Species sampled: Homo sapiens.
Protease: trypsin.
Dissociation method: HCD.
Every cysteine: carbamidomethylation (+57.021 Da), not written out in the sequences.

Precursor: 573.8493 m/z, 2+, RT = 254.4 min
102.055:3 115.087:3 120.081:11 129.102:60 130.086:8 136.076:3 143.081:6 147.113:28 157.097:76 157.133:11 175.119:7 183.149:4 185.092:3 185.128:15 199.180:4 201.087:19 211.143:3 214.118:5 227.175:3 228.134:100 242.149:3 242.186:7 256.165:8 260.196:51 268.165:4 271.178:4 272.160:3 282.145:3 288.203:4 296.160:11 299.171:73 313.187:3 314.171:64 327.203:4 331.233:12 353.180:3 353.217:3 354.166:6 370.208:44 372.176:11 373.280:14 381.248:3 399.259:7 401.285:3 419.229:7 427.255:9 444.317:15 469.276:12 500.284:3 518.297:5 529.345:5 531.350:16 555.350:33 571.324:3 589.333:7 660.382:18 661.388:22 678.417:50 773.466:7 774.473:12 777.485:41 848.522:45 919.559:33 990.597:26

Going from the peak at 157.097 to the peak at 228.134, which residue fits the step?
Here the gap is 71.037, a match for alanine (A) with its residue mass of 71.037.

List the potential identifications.
[Carbamyl]-LAAAVFSLAIK (99%)

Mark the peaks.
115.087 = int(AA-CO), 120.081 = Imm-F, 129.102 = a1+, 130.086 = y1-NH3+, 143.081 = int(AA), 147.113 = y1+, 157.097 = b1+, 157.133 = int(LA-CO), 185.128 = int(LA), 214.118 = int(AAA), 228.134 = b2+, 242.149 = int(AAV), 242.186 = y2-H2O+, 260.196 = y2+, 271.178 = a3+, 272.160 = int(SLA), 299.171 = b3+, 313.187 = int(AAAV), 331.233 = y3+, 370.208 = b4+, 419.229 = int(FSLA), 444.317 = y4+, 469.276 = b5+, 531.350 = y5+, 661.388 = y6-NH3+, 678.417 = y6+, 777.485 = y7+, 848.522 = y8+, 919.559 = y9+, 990.597 = y10+

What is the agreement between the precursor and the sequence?
By calculation the m/z is 573.8477, which means an error of +2.8 ppm.